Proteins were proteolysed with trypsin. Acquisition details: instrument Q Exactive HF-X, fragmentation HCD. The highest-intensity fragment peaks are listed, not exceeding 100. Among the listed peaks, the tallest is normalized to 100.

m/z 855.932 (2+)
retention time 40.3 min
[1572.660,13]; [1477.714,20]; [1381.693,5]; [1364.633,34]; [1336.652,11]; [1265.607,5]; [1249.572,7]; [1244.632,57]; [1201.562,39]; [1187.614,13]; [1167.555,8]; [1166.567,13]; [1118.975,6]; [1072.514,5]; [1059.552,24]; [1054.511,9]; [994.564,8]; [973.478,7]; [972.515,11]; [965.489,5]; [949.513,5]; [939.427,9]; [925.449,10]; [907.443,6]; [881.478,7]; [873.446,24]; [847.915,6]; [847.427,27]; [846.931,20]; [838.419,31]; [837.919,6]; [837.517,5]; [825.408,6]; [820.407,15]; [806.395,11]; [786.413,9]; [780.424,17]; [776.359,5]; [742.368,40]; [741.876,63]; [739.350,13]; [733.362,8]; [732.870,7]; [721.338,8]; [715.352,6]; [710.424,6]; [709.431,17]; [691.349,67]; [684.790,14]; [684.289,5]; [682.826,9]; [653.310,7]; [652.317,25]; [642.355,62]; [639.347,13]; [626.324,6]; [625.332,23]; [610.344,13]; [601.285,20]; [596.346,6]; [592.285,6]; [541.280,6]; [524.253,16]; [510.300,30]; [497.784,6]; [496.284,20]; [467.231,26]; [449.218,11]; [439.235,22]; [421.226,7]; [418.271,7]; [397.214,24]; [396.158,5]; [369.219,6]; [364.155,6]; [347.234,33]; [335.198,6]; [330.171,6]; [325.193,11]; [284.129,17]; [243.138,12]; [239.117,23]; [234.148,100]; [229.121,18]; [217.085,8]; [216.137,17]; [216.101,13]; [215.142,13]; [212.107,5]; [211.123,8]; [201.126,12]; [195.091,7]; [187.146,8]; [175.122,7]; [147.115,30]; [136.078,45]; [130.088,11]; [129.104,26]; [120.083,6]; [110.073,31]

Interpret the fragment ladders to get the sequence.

The precursor sits at m/z 855.932 with charge 2+, so the neutral mass is 1709.849 Da.

y series, read from the C-terminus, starting from water plus a proton (19.018):
y1 147.115: +128.097 = K
y2 234.148: +87.033 = S
y3 347.234: +113.086 = L/I
y4 510.300: +163.066 = Y
y5 639.347: +129.047 = E
y6 786.413: +147.066 = F
y7 873.446: +87.033 = S
y8 972.515: +99.069 = V
y9 1059.552: +87.037 = S
y10 1187.614: +128.062 = Q
y11 1244.632: +57.018 = G
y12 1381.693: +137.061 = H
MH+ minus the last y ion: 329.16 = residues not identified by this step

b fragments, read from the N-terminus, starting with one proton (1.007):
b2 229.121: +228.114 = a gap (could be D + L/I, or E + V, in either order)
b3 330.171: +101.050 = T
b4 467.231: +137.060 = H
b5 524.253: +57.022 = G
b6 652.317: +128.064 = Q
b7 739.350: +87.033 = S
b8 838.419: +99.069 = V
b9 925.449: +87.030 = S
b10 1072.514: +147.065 = F
b11 1201.562: +129.048 = E
b12 1364.633: +163.071 = Y
b13 1477.714: +113.081 = L/I
Remaining mass between the last b ion and MH+ - H2O: 215.13 = a gap (could be K + S, in either order)

Putting the steps together: [gap 228.114]THGQSVSFEYLSK. This is not a full sequence. Read L as L or I.

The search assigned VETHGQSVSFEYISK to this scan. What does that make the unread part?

VE accounts for the 228.114 gap (calc. 228.111).
The whole peptide comes to 1709.826 Da, against 1709.849 measured.

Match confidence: high, 99%
Identified fragments: 147.115 y(1), 234.148 y(2), 347.234 y(3), 510.300 y(4), 639.347 y(5), 786.413 y(6), 873.446 y(7), 972.515 y(8), 1059.552 y(9), 1187.614 y(10), 1244.632 y(11), 1381.693 y(12), 691.349 y(12) 2+, 741.876 y(13) 2+, 806.395 y(14) 2+, 229.121 b(2), 330.171 b(3), 467.231 b(4), 524.253 b(5), 652.317 b(6), 739.350 b(7), 838.419 b(8), 925.449 b(9), 1072.514 b(10), 1201.562 b(11), 601.285 b(11) 2+, 1364.633 b(12), 1477.714 b(13), 129.104 y(1)-H2O, 130.088 y(1)-NH3, 216.137 y(2)-H2O, 732.870 y(13)-H2O 2+, 733.362 y(13)-NH3 2+, 449.218 b(4)-H2O, 721.338 b(7)-H2O, 820.407 b(8)-H2O, 907.443 b(9)-H2O, 1054.511 b(10)-H2O, 592.285 b(11)-H2O 2+, 201.126 a(2), 439.235 a(4), 846.931 precursor-H2O 2+, 195.091 internal HG, 211.123 internal TH-CO, 216.101 internal QS, 239.117 internal TH, 364.155 internal SFE, 110.073 imm(H), 120.083 imm(F), 136.078 imm(Y), 847.427 precursor-H2O 2+ isotope